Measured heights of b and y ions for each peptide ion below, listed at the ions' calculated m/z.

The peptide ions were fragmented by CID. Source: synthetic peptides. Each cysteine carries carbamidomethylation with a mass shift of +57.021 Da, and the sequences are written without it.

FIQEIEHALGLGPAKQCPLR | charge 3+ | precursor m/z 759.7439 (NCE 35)
261.16 : 5 b2
385.26 : 4 y3
389.22 : 7 b3
401.22 : 3 y6++
436.74 : 1 y7++
449.23 : 1 b7++
484.75 : 2 b8++
485.27 : 13 y8++
513.78 : 17 y9++
518.26 : 11 b4
541.29 : 2 b9++
545.29 : 7 y4
569.80 : 2 b10++
570.32 : 5 y10++
598.83 : 15 y11++
626.34 : 2 b11++
631.34 : 8 b5
654.85 : 5 b12++
655.37 : 14 y12++
673.35 : 49 y5
690.89 : 21 y13++
703.38 : 6 b13++
738.90 : 10 b14++
801.44 : 6 y6
802.94 : 2 b15++
823.94 : 69 y15++
866.97 : 3 b16++
872.48 : 6 y7
880.49 : 52 y16++
897.45 : 6 b7
945.01 : 72 y17++
946.99 : 3 b17++
968.48 : 7 b8
969.53 : 16 y8
1009.04 : 100 y18++
1026.55 : 14 y9
1052.06 : 1 b19++
1065.58 : 4 y19++
1081.57 : 7 b9
1138.59 : 4 b10
1139.64 : 4 y10
1196.66 : 6 y11
1251.67 : 6 b11
1308.69 : 6 b12
1309.74 : 6 y12
1380.78 : 1 y13

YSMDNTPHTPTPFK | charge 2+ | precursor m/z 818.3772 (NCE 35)
251.10 : 2 b2
294.18 : 1 y2
391.23 : 15 y3
462.75 : 3 y8++
492.28 : 2 y4
497.17 : 8 b4
513.27 : 3 y9++
570.30 : 5 y10++
572.74 : 3 b10++
589.33 : 24 y5
611.21 : 4 b5
627.81 : 3 y11++
671.79 : 2 b12++
690.38 : 17 y6
693.33 : 26 y12++
712.26 : 8 b6
736.85 : 10 y13++
745.32 : 3 b13++
809.31 : 100 b7
827.44 : 3 y7
924.49 : 69 y8
946.37 : 10 b8
1025.54 : 12 y9
1047.42 : 22 b9
1139.58 : 14 y10
1245.52 : 11 b11
1254.61 : 6 y11
1385.65 : 2 y12
1472.68 : 2 y13
1489.64 : 4 b13

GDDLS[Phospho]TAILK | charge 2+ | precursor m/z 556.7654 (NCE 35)
173.06 : 4 b2
260.20 : 38 y2
273.19 : 1 y5++
288.08 : 15 b3
356.69 : 11 y6++
373.28 : 34 y3
401.17 : 16 b4
413.23 : 10 y7++
444.32 : 18 y4
470.74 : 24 y8++
528.25 : 100 y9++
545.37 : 14 y5
669.21 : 3 b6
712.36 : 46 y6
740.25 : 6 b7
825.45 : 10 y7
853.33 : 13 b8
940.48 : 8 y8
966.42 : 14 b9

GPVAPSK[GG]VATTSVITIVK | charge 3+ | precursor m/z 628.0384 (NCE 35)
246.18 : 6 y2
254.15 : 15 b3
325.19 : 38 b4
359.27 : 9 y3
376.21 : 3 b7++
380.25 : 3 y7++
422.24 : 3 b5
425.74 : 7 b8++
430.78 : 7 y8++
460.31 : 24 y4
461.26 : 30 b9++
481.30 : 9 y9++
509.27 : 6 b6
511.79 : 20 b10++
516.82 : 2 y10++
562.31 : 19 b11++
566.35 : 4 y11++
573.40 : 46 y5
605.82 : 16 b12++
655.36 : 15 b13++
672.47 : 30 y6
687.42 : 4 y12++
711.90 : 11 b14++
730.94 : 3 y13++
751.41 : 5 b7
759.50 : 44 y7
762.43 : 20 b15++
779.46 : 100 y14++
814.98 : 46 y15++
818.97 : 73 b16++
850.48 : 11 b8
860.55 : 27 y8
864.52 : 16 y16++
868.50 : 15 b17++
913.04 : 1 y17++
921.52 : 10 b9
961.59 : 27 y9
1022.56 : 3 b10
1032.63 : 8 y10
1123.61 : 1 b11

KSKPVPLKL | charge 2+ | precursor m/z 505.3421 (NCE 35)
216.13 : 8 b2
260.20 : 13 y2
344.23 : 11 b3
373.28 : 2 y3
375.75 : 5 b7++
397.78 : 5 y7++
439.79 : 100 b8++
441.28 : 8 b4
470.33 : 32 y4
540.35 : 28 b5
569.40 : 1 y5
637.40 : 3 b6
666.45 : 27 y6
750.49 : 62 b7
794.55 : 10 y7
878.58 : 1 b8
881.58 : 31 y8

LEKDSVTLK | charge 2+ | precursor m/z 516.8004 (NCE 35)
147.11 : 2 y1
243.13 : 22 b2
243.63 : 4 b4++
260.20 : 5 y2
361.24 : 10 y3
371.23 : 3 b3
387.21 : 31 b7++
395.74 : 93 y7++
460.31 : 24 y4
486.26 : 16 b4
547.34 : 26 y5
573.29 : 2 b5
662.37 : 69 y6
672.36 : 6 b6
773.40 : 9 b7
790.47 : 100 y7
886.49 : 13 b8
919.51 : 11 y8

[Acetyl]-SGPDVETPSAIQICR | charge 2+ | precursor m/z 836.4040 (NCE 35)
284.12 : 1 b3
335.15 : 9 y2
399.15 : 10 b4
424.23 : 2 y7++
448.23 : 13 y3
472.75 : 1 y8++
498.22 : 36 b5
523.28 : 3 y9++
576.29 : 48 y4
587.80 : 1 y10++
627.26 : 27 b6
637.33 : 4 y11++
689.38 : 16 y5
694.85 : 5 y12++
728.31 : 48 b7
743.37 : 12 y13++
760.41 : 11 y6
771.88 : 66 y14++
825.36 : 12 b8
847.45 : 7 y7
912.39 : 5 b9
944.50 : 100 y8
983.43 : 10 b10
1045.55 : 75 y9
1096.52 : 22 b11
1174.59 : 38 y10
1224.57 : 2 b12
1273.66 : 3 y11
1337.66 : 9 b13
1388.68 : 1 y12
1485.74 : 1 y13
1497.69 : 6 b14